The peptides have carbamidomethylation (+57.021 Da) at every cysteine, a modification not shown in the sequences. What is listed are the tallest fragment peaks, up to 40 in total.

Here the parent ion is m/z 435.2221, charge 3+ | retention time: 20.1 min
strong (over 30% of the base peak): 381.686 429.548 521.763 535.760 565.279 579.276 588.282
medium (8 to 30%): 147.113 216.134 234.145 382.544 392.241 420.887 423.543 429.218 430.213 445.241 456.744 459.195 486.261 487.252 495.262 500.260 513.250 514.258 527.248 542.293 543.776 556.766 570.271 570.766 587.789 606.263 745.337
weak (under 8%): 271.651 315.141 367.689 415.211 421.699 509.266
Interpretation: [Carbamyl]-DRSGFRPPNSK
Probability correct: 80%
Other contenders: something unlisted, probability 20%
Measured neutral mass: 1302.644 Da
Explained peaks: y1 at 147.113, y2-H2O at 216.134, y2 at 234.145, y5++ at 271.651, b2 at 315.141, b6++ at 381.686, y10+++ at 382.544, b7-NH3++ at 421.699, parent-H2O+++ at 429.218, parent-NH3+++ at 429.548, b7++ at 430.213, y4 at 445.241, b4 at 459.195, y9-H2O++ at 486.261, y9++ at 495.262, b9-NH3++ at 527.248, b9++ at 535.760, y5 at 542.293, b10-H2O++ at 570.271, b10-NH3++ at 570.766, b10++ at 579.276, b5 at 606.263, b6-NH3 at 745.337

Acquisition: Species in the dataset: Homo sapiens and Mus musculus. Conditions of this sample: genotype: JMJD5 wild type. The proteins underwent trypsin digestion. Instrument: Orbitrap Fusion Lumos (fragmentation by HCD).